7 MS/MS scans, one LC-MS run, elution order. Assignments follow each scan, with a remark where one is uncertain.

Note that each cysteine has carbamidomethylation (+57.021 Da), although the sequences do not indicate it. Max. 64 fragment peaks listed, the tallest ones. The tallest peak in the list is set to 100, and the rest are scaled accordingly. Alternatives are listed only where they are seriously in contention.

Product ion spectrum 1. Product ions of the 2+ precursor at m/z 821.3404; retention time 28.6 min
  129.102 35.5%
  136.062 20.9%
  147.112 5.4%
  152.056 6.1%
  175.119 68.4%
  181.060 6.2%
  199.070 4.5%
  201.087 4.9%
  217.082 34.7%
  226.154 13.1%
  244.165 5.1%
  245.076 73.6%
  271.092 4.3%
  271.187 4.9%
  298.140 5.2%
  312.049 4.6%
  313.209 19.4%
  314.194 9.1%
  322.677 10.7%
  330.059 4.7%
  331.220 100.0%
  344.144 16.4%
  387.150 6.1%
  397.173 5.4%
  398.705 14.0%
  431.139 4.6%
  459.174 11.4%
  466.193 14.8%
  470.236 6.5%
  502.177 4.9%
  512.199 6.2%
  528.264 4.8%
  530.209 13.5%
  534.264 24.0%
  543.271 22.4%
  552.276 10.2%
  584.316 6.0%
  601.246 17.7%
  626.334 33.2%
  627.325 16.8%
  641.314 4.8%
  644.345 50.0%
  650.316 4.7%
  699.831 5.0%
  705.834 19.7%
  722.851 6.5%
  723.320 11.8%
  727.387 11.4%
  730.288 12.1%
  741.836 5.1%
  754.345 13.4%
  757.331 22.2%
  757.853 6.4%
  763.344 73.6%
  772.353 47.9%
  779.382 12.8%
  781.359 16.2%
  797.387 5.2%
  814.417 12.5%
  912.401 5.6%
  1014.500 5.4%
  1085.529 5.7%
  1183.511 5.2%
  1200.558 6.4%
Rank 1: DEVDAAEST[Phospho]PTDRR
Match confidence: 0.95
Peak assignments: 175.12 y1, 331.22 y2, 644.35 y5, 912.40 y7, 1183.51 y10, 245.08 b2, 344.14 b3, 459.17 b4, 530.21 b5, 601.25 b6, 730.29 b7, 313.21 y2-H2O, 314.19 y2-NH3, 626.33 y5-H2O, 627.33 y5-NH3, 727.39 y6-H3PO4, 814.42 y7-H3PO4, 1014.50 y9-H3PO4, 1085.53 y10-H3PO4, 543.27 y10-H3PO4(2+), 1200.56 y11-H3PO4, 650.32 y12-H3PO4(2+), 512.20 b5-H2O, 217.08 a2, 772.35 parent-H3PO4(2+), 201.09 internal AE, 387.15 internal DAAE, 470.24 internal PTDR

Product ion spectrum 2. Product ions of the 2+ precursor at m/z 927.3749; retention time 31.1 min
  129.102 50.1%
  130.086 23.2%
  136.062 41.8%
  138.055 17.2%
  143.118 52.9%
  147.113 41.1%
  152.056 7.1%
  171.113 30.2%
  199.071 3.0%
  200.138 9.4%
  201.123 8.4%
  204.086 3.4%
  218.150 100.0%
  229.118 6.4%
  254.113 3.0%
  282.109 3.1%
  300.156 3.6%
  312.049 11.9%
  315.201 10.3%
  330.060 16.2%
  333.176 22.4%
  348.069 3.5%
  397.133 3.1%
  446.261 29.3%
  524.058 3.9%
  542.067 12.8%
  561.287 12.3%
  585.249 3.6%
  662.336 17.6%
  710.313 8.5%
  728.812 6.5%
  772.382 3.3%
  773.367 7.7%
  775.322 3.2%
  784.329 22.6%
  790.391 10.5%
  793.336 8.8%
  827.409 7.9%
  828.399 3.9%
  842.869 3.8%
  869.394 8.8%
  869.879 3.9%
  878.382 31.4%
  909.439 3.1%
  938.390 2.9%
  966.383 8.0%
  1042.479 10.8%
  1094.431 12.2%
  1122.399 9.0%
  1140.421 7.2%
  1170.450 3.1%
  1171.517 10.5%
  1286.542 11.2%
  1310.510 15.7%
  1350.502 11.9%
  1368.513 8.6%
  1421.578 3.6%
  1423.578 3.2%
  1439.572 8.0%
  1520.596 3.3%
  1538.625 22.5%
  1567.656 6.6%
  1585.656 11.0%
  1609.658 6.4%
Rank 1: AVES[Phospho]TDEDHQTDLDAK
Match confidence: 0.60
Other contenders: AVEST[Phospho]DEDHQTDLDAK (0.35)
Peak assignments (best match): 147.11 y1, 218.15 y2, 333.18 y3, 446.26 y4, 561.29 y5, 662.34 y6, 790.39 y7, 1042.48 y9, 1171.52 y10, 1286.54 y11, 171.11 b2, 300.16 b3, 129.10 y1-H2O, 130.09 y1-NH3, 200.14 y2-H2O, 201.12 y2-NH3, 772.38 y7-H2O, 773.37 y7-NH3, 909.44 y8-H2O, 728.81 y13-H3PO4(2+), 1585.66 y14-H3PO4, 793.34 y14-H3PO4(2+), 842.87 y15-H3PO4(2+), 585.25 b6-H3PO4, 966.38 b9-H3PO4, 1094.43 b10-H3PO4, 1310.51 b12-H3PO4, 1538.63 b14-H3PO4, 1609.66 b15-H3PO4, 143.12 a2, 878.38 parent-H3PO4(2+), 229.12 internal VE

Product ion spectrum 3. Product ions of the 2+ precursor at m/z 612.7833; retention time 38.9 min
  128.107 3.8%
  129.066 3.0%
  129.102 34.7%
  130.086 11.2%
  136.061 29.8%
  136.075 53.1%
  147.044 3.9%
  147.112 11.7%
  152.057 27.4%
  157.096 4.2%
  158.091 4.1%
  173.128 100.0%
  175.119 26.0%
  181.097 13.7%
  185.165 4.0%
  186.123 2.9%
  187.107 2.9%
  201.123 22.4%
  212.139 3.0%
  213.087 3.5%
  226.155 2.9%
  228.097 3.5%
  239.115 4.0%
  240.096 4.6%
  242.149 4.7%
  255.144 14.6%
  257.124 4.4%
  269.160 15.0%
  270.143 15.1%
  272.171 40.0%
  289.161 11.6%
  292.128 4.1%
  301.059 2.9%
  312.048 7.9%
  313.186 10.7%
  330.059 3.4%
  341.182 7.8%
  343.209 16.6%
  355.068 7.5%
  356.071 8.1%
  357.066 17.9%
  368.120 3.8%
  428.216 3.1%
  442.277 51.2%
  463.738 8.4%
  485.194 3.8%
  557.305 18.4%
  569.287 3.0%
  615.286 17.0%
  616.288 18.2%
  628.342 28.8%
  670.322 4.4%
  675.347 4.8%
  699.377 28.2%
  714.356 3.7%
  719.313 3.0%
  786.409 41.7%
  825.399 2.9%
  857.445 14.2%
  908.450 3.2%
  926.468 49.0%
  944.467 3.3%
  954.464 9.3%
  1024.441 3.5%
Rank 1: TVS[Phospho]ASAADVAPR
Match confidence: 0.99
Peak assignments: 175.12 y1, 272.17 y2, 343.21 y3, 442.28 y4, 557.31 y5, 628.34 y6, 699.38 y7, 786.41 y8, 857.45 y9, 1024.44 y10, 201.12 b2, 368.12 b3, 158.09 y1-NH3, 255.14 y2-NH3, 926.47 y10-H3PO4, 463.74 y10-H3PO4(2+), 270.14 b3-H3PO4, 341.18 b4-H3PO4, 428.22 b5-H3PO4, 173.13 a2

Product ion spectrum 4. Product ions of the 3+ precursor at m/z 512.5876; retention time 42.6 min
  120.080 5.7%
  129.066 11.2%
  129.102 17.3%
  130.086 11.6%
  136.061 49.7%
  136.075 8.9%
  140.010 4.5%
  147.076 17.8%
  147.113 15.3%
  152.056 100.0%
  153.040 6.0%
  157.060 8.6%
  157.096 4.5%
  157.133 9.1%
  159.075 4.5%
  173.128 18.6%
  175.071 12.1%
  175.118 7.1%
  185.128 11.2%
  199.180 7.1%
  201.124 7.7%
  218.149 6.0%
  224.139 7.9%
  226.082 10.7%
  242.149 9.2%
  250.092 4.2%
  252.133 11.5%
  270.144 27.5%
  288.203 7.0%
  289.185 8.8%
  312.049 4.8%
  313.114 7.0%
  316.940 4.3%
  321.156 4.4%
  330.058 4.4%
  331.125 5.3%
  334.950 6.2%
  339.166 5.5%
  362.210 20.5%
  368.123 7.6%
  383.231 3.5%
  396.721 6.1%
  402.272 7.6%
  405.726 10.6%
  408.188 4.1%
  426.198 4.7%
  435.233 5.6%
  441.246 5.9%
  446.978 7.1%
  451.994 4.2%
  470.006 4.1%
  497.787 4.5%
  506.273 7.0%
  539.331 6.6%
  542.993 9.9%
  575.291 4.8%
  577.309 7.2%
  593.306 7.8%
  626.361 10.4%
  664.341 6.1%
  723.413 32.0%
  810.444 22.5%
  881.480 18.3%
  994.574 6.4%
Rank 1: SSS[Phospho]SLLASPSHIAAK
Match confidence: 0.50
Other contenders: SSSS[Phospho]LLASPSHIAAK (0.30); SS[Phospho]SSLLASPSHIAAK (0.10); S[Phospho]SSSLLASPSHIAAK (0.05)
Peak assignments (best match): 147.11 y1, 218.15 y2, 289.19 y3, 402.27 y4, 539.33 y5, 626.36 y6, 723.41 y7, 362.21 y7(2+), 810.44 y8, 405.73 y8(2+), 881.48 y9, 441.25 y9(2+), 994.57 y10, 497.79 y10(2+), 175.07 b2, 129.10 y1-H2O, 130.09 y1-NH3, 201.12 y2-NH3, 396.72 y8-H2O(2+), 157.06 b2-H2O, 331.13 b4-H3PO4, 147.08 a2, 368.12 internal S[Phospho]SL, 435.23 internal PSHI, 506.27 internal PSHIA, 577.31 internal PSHIAA

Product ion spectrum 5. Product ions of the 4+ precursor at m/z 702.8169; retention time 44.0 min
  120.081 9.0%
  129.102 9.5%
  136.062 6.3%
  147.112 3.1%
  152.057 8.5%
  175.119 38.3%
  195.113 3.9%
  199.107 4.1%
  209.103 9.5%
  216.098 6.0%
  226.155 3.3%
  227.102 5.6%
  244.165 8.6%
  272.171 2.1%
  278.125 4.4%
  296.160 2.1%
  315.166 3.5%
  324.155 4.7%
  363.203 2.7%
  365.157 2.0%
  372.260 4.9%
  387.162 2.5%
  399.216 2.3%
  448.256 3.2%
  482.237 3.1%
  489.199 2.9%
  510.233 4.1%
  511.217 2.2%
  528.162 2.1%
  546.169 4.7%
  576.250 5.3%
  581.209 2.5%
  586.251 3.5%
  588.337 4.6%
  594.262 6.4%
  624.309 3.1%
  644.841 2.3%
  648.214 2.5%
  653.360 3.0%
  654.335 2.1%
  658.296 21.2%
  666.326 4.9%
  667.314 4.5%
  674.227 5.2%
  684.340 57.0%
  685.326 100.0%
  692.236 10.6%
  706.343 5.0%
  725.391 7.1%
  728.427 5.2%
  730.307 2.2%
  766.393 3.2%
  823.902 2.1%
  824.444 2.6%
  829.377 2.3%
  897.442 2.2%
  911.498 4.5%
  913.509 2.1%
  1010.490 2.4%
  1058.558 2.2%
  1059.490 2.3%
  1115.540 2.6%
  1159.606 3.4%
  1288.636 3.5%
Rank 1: AHS[Phospho]STQPPEFDSGVETFSVHTDKPK
Match confidence: 0.85
Other contenders: AHSS[Phospho]TQPPEFDSGVETFSVHTDKPK (0.15)
Peak assignments (best match): 147.11 y1, 244.17 y2, 372.26 y3, 588.34 y5, 725.39 y6, 363.20 y6(2+), 911.50 y8, 1058.56 y9, 1159.61 y10, 1288.64 y11, 644.84 y11(2+), 766.39 y14(2+), 823.90 y15(2+), 897.44 y16(2+), 1010.49 y18(2+), 706.34 y19(3+), 209.10 b2, 692.24 b6, 129.10 y1-H2O, 226.16 y2-H2O, 278.13 b3-H3PO4, 365.16 b4-H3PO4, 546.17 b5-H2O, 594.26 b6-H3PO4, 674.23 b6-H2O, 324.16 internal PPE, 482.24 internal HTDK, 489.20 internal PEFD, 586.25 internal PPEFD, 120.08 imm. F

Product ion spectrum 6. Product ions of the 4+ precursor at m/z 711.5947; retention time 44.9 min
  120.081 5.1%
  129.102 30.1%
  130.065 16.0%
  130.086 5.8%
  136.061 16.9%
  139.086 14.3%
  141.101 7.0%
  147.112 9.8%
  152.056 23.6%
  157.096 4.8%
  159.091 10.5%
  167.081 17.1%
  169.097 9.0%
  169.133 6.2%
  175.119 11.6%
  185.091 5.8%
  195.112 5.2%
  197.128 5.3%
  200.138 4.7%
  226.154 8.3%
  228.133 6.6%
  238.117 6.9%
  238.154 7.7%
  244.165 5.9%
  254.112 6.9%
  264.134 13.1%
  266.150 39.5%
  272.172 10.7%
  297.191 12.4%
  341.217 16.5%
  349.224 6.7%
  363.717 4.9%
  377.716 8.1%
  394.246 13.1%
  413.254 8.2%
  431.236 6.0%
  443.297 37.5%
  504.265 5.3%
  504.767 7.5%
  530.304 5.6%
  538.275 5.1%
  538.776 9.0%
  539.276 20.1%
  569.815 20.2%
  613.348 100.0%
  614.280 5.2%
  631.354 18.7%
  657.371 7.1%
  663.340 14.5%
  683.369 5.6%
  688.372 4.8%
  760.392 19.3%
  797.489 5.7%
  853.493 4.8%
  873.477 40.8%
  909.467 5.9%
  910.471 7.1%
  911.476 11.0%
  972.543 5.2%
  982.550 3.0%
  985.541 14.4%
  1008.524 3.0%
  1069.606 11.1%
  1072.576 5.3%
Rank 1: unknown

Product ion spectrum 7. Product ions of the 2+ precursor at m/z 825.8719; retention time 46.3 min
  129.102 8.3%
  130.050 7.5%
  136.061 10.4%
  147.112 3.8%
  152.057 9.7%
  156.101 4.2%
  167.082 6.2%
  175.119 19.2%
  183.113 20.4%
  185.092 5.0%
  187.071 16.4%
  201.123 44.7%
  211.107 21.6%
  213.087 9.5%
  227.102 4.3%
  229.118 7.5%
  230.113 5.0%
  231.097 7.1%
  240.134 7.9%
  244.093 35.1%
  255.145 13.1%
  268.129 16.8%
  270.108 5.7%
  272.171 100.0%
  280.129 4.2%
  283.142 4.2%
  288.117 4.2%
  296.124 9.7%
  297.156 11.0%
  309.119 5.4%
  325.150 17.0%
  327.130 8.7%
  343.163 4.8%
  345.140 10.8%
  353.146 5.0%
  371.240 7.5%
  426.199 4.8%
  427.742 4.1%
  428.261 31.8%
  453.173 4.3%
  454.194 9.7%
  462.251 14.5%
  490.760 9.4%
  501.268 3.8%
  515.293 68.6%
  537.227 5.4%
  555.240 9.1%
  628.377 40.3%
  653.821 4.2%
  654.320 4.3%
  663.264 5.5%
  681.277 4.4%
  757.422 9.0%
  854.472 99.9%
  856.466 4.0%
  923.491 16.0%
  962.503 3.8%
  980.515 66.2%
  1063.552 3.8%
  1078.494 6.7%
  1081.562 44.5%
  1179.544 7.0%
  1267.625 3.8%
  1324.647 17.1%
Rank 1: EVGGETGS[Phospho]PELSGVPR
Match confidence: 0.99
Peak assignments: 175.12 y1, 272.17 y2, 371.24 y3, 428.26 y4, 515.29 y5, 628.38 y6, 757.42 y7, 854.47 y8, 427.74 y8(2+), 1078.49 y10, 1179.54 y11, 229.12 b2, 343.16 b4, 255.15 y2-NH3, 923.49 y9-H3PO4, 462.25 y9-H3PO4(2+), 980.52 y10-H3PO4, 490.76 y10-H3PO4(2+), 1081.56 y11-H3PO4, 1267.63 y13-H3PO4, 1324.65 y14-H3PO4, 211.11 b2-H2O, 268.13 b3-H2O, 325.15 b4-H2O, 454.19 b5-H2O, 555.24 b6-H2O, 201.12 a2, 187.07 internal GE, 213.09 internal ET-H2O, 227.10 internal PE, 231.10 internal ET, 244.09 internal GGE, 270.11 internal GET-H2O, 288.12 internal GET, 345.14 internal GGET

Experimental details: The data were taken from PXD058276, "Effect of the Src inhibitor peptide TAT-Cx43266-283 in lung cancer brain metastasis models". Material from Mus musculus was analysed. Lysis in 8 M urea/HEPES with phosphatase inhibitors, reduction with DTT, alkylation with iodoacetamide, immobilized trypsin digestion, AssayMAP Bravo desalting and TiO2 phosphopeptide enrichment; LC-MS/MS on a Q Exactive. Recorded for this sample: extract: phosphopeptides (titanium dioxide enrichment). Digest: trypsin. Tandem mass spectra were obtained on Q Exactive.